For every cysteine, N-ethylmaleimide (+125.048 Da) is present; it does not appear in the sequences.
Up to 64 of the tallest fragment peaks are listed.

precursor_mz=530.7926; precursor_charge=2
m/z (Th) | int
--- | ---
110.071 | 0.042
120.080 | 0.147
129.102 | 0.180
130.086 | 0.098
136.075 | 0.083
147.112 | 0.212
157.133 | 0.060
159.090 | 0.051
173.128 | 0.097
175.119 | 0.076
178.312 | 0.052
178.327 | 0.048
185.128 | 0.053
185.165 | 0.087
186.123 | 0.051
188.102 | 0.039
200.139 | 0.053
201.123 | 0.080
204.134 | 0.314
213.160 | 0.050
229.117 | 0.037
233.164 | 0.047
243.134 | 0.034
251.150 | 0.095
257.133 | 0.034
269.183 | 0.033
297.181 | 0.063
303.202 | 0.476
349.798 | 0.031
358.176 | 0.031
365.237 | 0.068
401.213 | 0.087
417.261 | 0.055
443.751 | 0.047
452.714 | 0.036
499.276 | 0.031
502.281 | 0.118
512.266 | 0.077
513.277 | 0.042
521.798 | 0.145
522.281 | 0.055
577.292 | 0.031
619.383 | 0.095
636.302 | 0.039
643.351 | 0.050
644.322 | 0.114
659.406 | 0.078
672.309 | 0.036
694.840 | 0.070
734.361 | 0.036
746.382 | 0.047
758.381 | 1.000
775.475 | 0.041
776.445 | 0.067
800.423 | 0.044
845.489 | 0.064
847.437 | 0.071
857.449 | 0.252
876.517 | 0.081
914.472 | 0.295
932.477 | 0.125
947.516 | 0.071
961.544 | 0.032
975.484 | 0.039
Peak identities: y1 147.112; y2 204.134; y3 303.202; y6 644.322; y7 800.423; b3 417.261; b5 643.351; b6 758.381; b7 857.449; b8 914.472; y1-H2O 129.102; y1-NH3 130.086; y2-H2O 186.123; a2 233.164; precursor-NH3 2+ 522.281; imm F 120.080
Interpretation: LFRPEDVGK
Chance of being right: 0.99
Modified residues: none | Calculated mass: 1059.5713 Da | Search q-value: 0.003 | Observed mass: 1059.571 Da | Termini: one end was not made by the enzyme

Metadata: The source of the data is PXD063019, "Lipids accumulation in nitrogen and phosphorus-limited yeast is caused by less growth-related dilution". Species in the dataset: Yarrowia lipolytica and Rhodotorula toruloides. Sample conditions: strain: IFO0880; material: cells; method: label-free data-dependent acquisition, Orbitrap Fusion Lumos. Proteolysis was carried out with trypsin. Fragmentation was done with HCD.